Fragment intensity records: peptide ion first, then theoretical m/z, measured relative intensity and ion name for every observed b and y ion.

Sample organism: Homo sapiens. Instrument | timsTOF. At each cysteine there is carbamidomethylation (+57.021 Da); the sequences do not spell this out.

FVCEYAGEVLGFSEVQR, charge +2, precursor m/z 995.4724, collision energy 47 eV
407.175 632 b3
536.217 609 b4
765.389 126 y6
822.410 609 y7
956.382 999 b8
1034.563 574 y9
1163.605 655 y10
1220.627 551 y11

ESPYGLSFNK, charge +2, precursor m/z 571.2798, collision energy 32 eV
217.082 240 b2
261.156 600 y2
408.224 404 y3
495.256 579 y4
534.219 513 b5
608.340 830 y5
647.304 246 b6
665.362 999 y6
828.425 524 y7
881.404 371 b8
925.478 480 y8

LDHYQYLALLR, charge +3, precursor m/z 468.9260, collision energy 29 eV
288.203 635 y2
366.177 678 b3
401.287 525 y3
472.324 547 y4
529.241 204 b4
585.408 751 y5
588.830 999 y9(2+)
657.299 539 b5
820.362 321 b6
876.530 277 y7

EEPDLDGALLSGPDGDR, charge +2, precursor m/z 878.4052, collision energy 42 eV
471.172 798 b4
559.247 380 y5
616.269 999 y6
703.301 410 y7
816.385 529 y8
929.469 410 y9
940.426 343 b9
1000.506 231 y10
1053.510 306 b10
1057.527 403 y11
1140.542 216 b11
1172.554 194 y12
1294.616 291 b13

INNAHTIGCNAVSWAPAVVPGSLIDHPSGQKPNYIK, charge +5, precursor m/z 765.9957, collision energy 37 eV
326.164 504 b6(2+)
548.254 765 b10(2+)
550.273 585 b5
566.311 693 y10(2+)
583.772 891 b11(2+)
633.306 819 b12(2+)
634.356 243 y5
634.841 657 y11(2+)
651.321 513 b6
676.822 720 b13(2+)
748.896 369 y13(2+)
762.451 387 y6
764.405 288 b7
805.381 648 b15(2+)
821.426 675 b8
848.954 855 y15(2+)
877.465 603 y16(2+)
890.509 468 y7
925.992 999 y17(2+)
975.526 360 y18(2+)
981.457 378 b9
1025.060 747 y19(2+)
1034.563 639 y9
1095.500 621 b10
1131.616 369 y10
1166.537 288 b11
1265.606 189 b12

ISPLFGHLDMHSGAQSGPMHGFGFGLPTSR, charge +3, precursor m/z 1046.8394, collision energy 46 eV
460.251 715 y4
573.336 221 y5
588.301 946 y11(2+)
752.409 999 b7
777.425 610 y7
834.447 273 y8
902.433 683 y18(2+)
1014.479 558 y20(2+)
1038.537 463 y10
1050.991 967 b20(2+)
1137.513 400 y22(2+)
1181.546 694 b23(2+)
1248.619 337 b11
1291.095 526 y25(2+)

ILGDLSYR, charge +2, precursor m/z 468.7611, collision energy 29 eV
227.175 414 b2
338.182 821 y2
399.224 516 b4
425.214 452 y3
538.298 999 y4
653.325 471 y5
710.347 865 y6
823.431 789 y7